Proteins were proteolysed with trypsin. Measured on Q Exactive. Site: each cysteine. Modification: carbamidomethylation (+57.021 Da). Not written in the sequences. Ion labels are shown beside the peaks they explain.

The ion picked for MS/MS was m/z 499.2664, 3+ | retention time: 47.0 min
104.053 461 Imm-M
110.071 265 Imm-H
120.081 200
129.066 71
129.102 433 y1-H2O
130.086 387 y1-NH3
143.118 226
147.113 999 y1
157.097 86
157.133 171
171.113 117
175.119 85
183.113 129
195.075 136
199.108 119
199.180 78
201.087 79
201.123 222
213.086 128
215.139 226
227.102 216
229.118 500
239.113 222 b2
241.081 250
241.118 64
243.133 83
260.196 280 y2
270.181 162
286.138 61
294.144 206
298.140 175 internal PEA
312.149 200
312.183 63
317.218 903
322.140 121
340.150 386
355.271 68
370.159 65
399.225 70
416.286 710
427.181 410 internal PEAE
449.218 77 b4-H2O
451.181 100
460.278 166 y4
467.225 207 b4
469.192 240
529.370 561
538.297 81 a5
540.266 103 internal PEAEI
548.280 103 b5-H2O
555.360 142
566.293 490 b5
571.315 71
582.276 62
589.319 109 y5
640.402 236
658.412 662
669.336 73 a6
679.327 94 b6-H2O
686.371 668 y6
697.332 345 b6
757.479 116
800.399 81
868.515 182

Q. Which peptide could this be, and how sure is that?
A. HTVEVMIPEAEIK
How sure: 0.99

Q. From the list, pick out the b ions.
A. b2, b4, b5 and b6.

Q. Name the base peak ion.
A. m/z: 147.113 | Ion: y1 | Description: the last residue (K), charge 1+

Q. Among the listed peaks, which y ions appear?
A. y1, y2, y4, y5 and y6.